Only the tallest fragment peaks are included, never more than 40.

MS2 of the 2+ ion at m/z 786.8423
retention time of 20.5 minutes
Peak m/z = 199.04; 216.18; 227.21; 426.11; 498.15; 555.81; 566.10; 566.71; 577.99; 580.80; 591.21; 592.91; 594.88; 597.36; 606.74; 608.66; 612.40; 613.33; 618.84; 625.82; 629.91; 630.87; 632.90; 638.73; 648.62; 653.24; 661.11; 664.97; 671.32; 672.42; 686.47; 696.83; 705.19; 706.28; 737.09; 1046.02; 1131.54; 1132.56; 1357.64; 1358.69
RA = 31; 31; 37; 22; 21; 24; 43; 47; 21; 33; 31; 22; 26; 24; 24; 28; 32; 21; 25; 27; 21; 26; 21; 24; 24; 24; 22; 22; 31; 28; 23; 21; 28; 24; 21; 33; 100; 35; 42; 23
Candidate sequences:
- SQPEPEAENEDRTA (0.90)
Elemental formula: C62H97N19O29
Precursor error: +0.1 ppm
Backbone bonds with an ion: 4 of 13
Source protein: Ribonuclease P protein subunit p25 (Rpp25, Q91WE3)
Position in protein: 186-199
Species: Mus musculus
Observed mass: 1571.670 Da
Residues the ladder does not order: S1-Q2, P5-N9, E10-A14
Ions assigned: 199.04 = b2-NH3 | 216.18 = b2 | 566.71 = y10++ | 591.21 = y5 | 630.87 = y11++ | 1131.54 = y10 | 1132.56 = y10 isotope | 1357.64 = y12 | 1358.69 = y12 isotope

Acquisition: Organism of origin: Mus musculus. Digestion of the proteins employed trypsin. The fragment scans are low resolution (about ±0.5 m/z).